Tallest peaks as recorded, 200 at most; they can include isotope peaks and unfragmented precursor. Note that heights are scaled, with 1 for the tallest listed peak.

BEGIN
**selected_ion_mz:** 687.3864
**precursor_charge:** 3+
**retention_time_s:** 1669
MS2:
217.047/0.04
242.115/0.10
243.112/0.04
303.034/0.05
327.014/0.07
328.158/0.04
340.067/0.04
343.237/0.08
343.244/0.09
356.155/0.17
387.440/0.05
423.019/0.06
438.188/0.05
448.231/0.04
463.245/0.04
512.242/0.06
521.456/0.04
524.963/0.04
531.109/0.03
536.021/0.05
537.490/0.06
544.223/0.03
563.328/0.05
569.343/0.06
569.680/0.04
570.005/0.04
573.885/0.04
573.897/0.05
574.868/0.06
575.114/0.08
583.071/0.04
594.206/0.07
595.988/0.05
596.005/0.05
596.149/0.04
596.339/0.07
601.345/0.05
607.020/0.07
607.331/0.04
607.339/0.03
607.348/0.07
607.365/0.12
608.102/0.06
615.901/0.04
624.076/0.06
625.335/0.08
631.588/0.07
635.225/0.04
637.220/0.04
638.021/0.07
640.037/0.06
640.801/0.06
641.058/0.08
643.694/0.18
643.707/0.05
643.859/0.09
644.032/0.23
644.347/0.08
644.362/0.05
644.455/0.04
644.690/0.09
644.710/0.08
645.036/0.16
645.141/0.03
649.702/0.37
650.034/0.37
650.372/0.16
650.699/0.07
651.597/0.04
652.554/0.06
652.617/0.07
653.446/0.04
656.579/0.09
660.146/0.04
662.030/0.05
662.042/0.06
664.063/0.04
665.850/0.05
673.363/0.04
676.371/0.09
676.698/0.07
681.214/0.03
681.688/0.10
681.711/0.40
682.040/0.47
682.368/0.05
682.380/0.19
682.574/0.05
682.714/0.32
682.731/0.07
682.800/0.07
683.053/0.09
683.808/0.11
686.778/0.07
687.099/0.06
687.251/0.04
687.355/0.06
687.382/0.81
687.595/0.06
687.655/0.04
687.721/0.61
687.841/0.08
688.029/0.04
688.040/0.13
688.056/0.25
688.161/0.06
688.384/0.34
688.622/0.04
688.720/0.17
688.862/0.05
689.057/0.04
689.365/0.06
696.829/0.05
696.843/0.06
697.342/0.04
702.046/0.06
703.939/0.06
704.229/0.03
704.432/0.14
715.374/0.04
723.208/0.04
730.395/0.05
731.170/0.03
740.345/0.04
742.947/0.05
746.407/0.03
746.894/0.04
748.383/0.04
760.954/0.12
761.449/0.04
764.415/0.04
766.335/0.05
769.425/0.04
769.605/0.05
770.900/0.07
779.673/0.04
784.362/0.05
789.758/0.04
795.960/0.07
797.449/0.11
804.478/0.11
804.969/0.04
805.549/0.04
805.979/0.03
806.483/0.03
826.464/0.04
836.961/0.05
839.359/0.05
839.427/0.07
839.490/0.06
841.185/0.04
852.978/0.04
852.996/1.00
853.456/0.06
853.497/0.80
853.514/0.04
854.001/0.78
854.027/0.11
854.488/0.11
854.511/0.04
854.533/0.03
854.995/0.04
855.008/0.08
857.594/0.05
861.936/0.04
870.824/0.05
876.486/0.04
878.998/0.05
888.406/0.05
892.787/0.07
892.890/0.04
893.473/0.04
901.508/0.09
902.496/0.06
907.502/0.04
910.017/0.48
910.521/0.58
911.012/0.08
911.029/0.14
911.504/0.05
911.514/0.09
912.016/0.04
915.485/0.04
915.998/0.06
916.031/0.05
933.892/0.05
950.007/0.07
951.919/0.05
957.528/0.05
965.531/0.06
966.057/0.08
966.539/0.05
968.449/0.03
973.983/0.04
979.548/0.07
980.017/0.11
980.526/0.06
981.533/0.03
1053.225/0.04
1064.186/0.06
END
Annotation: 343.237: y3, 573.897: y10^2, 703.939: y12^2, 760.954: y13^2, 804.478: y14^2, 852.996: y15^2, 910.017: y16^2, 607.020: y16^3, 649.702: y17^3, 242.115: b2, 356.155: b3, 640.801: b11^2, 957.528: b17^2, 795.960: y14-NH3^2, 901.508: y16-NH3^2, 965.531: y17-NH3^2, 328.158: a3, 681.711: parent-NH3^3, 687.382: parent^3, 650.034: y17^3+i, 650.372: y17^3+2i, 682.040: parent-NH3^3+i, 682.380: parent-NH3^3+2i, 682.714: parent-NH3^3+3i, 687.721: parent^3+i, 761.449: y13^2+i, 853.497: y15^2+i, 854.001: y15^2+2i, 910.521: y16^2+i, 911.029: y16^2+2i
Suggested sequence: [Acetyl]-AQNPSNMEPLRKPLVPVK
Conf.: confident, 99%
Theoretical neutral mass: 2059.1248 Da
Precursor mass error: +6.1 ppm
Explained intensity: 45%
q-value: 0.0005
Organism: Mus musculus
Neutral mass: 2059.137 Da
Order not shown by the fragments: M7-E8, P9-R11, K12-V15, P16-V17

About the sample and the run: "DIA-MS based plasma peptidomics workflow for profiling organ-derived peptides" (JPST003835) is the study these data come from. The origin of the sample is Mus musculus. Recorded for this sample: material: liver; extract: endogenous peptide extract. Protease treatment was omitted before the peptides were measured. The data come from timsTOF HT.